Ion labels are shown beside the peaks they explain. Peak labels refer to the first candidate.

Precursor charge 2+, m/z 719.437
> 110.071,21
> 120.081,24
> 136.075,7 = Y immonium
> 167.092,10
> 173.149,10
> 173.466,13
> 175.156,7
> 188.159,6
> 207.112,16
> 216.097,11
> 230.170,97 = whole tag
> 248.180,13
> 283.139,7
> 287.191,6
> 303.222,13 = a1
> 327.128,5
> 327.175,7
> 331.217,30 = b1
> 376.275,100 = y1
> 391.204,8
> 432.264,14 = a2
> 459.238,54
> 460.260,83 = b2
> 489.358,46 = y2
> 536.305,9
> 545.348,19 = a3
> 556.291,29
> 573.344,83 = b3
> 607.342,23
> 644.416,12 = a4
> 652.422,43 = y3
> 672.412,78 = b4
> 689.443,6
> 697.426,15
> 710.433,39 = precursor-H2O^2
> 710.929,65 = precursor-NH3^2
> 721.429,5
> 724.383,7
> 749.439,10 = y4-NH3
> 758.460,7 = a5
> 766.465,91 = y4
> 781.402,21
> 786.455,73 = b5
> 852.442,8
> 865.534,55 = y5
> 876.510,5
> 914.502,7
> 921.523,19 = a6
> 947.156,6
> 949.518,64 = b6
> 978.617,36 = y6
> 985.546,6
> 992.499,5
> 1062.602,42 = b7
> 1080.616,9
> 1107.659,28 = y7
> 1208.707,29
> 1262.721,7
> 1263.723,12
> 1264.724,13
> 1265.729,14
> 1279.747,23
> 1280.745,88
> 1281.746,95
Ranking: {"(+229.16)-TELVNYIK(+229.16)": "firm, 99%"}
Modified residues: a TMT 6/10/11-plex tag on the N-terminus and a TMT 6/10/11-plex tag on K8 | Chemical formula: C61[13C]8H114N12[15N]2O18 | Share of listed intensity explained: 64% | Bond coverage: 7 of 7 | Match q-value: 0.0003 | Protein: mitochondrial processing peptidase (CTHT_0055060, G0SBW8) | Protein positions: 245-252 | Taxon: Chaetomium thermophilum

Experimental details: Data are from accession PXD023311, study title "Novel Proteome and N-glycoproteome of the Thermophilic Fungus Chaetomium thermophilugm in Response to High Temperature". Sample from Thermochaetoides thermophila. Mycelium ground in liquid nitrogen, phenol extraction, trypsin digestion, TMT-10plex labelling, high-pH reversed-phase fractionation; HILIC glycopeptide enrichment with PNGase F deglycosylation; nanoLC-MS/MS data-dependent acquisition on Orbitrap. The sample: strain: CGMCC 3.17990; material: mycelium; medium: CCM medium; time: 3 days growth; temperature: 30, 50 and 55 °C mixed in one TMT set; fraction: 13. The proteins were cleaved with trypsin. Instrument: Q Exactive Plus, HCD.